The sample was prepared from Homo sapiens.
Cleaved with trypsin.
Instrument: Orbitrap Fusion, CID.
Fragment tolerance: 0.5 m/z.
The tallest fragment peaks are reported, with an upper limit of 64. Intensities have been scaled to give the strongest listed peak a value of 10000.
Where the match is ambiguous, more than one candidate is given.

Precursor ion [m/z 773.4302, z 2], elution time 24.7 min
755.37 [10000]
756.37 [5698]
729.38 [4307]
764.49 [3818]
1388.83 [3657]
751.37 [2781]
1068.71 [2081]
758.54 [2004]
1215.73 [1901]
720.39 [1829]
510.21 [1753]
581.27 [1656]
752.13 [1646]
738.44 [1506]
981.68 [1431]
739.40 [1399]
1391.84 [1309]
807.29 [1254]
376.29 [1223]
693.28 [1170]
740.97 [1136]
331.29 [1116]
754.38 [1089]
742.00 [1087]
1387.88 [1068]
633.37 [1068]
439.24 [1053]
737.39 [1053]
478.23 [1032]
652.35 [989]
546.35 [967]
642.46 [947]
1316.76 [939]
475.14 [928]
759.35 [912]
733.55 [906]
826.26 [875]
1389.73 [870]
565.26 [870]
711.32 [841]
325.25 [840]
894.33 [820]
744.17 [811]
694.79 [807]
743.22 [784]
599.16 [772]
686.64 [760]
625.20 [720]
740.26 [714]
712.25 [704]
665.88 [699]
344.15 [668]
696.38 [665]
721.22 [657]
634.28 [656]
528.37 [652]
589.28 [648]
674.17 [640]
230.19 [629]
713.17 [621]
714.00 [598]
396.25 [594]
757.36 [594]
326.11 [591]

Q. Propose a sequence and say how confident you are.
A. (tmt)-TFSSSSSSK(ac)K(tmt)
Probability: 99%
Close rivals: n/a

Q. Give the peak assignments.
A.
  376.29 y1
  546.35 y2
  633.37 y3
  720.39 y4
  807.29 y5
  894.33 y6
  981.68 y7
  1068.71 y8
  1215.73 y9
  331.29 b1
  478.23 b2
  565.26 b3
  652.35 b4
  826.26 b6
  528.37 y2-18
  764.49 prec-18^2+
  721.22 y4 isotope

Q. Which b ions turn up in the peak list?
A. b1, b2, b3, b4 and b6.

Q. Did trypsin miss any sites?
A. No, none.

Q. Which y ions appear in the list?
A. y1, y2, y3, y4, y5, y6, y7, y8 and y9.